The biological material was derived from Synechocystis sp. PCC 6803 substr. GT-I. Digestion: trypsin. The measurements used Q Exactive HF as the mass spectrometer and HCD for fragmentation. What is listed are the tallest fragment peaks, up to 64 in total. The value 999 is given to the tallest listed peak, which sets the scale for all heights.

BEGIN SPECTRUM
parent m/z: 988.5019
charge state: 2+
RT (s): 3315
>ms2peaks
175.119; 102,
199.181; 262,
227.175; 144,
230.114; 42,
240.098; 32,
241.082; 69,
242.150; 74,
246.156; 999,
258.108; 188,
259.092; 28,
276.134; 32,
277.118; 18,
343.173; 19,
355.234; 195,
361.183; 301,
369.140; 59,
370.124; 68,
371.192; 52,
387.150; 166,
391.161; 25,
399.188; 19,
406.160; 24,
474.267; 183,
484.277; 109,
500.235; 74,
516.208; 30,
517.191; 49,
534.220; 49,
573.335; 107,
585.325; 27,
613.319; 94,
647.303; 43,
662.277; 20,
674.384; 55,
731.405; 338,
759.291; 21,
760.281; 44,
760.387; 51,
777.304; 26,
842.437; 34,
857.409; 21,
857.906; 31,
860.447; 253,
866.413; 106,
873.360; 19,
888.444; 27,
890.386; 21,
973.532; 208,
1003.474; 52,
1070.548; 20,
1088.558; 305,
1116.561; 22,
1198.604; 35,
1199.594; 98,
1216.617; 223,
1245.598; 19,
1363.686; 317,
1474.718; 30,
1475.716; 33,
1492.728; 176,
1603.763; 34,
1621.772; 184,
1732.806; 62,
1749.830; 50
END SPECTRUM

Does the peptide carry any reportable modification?
Yes. Reportable: deamidation on N15.

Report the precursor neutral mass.
In daltons, 1974.989, from (m/z − 1.00728) × 2.

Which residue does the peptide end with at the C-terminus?
It is arginine (R).

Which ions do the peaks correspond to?
| m/z | ion |
|---|---|
| 175.119 | y1 |
| 246.156 | y2 |
| 361.183 | y3 |
| 474.267 | y4 |
| 573.335 | y5 |
| 674.384 | y6 |
| 731.405 | y7 |
| 860.447 | y8 |
| 973.532 | y9 |
| 1088.558 | y10 |
| 1216.617 | y11 |
| 1363.686 | y12 |
| 1492.728 | y13 |
| 1621.772 | y14 |
| 1749.830 | y15 |
| 227.175 | b2 |
| 355.234 | b3 |
| 484.277 | b4 |
| 613.319 | b5 |
| 760.387 | b6 |
| 888.444 | b7 |
| 1003.474 | b8 |
| 1116.561 | b9 |
| 1245.598 | b10 |
| 343.173 | y3-H2O |
| 842.437 | y8-H2O |
| 1070.548 | y10-H2O |
| 1198.604 | y11-H2O |
| 1199.594 | y11-NH3 |
| 1474.718 | y13-H2O |
| 1603.763 | y14-H2O |
| 1732.806 | y15-NH3 |
| 866.413 | y15-H2O^2 |
| 199.181 | a2 |
| 585.325 | a5 |
| 230.114 | int. QE-CO |
| 240.098 | int. QE-H2O |
| 241.082 | int. EE-H2O |
| 242.150 | int. IQ |
| 258.108 | int. QE |
| 259.092 | int. EE |
| 276.134 | int. FQ |
| 277.118 | int. EF |
| 369.140 | int. QEE-H2O |
| 371.192 | int. IQE |
| 387.150 | int. QEE |
| 391.161 | int. FQD |
| 406.160 | int. EEF |
| 500.235 | int. IQEE |
| 534.220 | int. QEEF |
| 1475.716 | y13-H2O 13C |

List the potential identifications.
IIQEEFQDLEGTVLN(+0.98)AR (99%)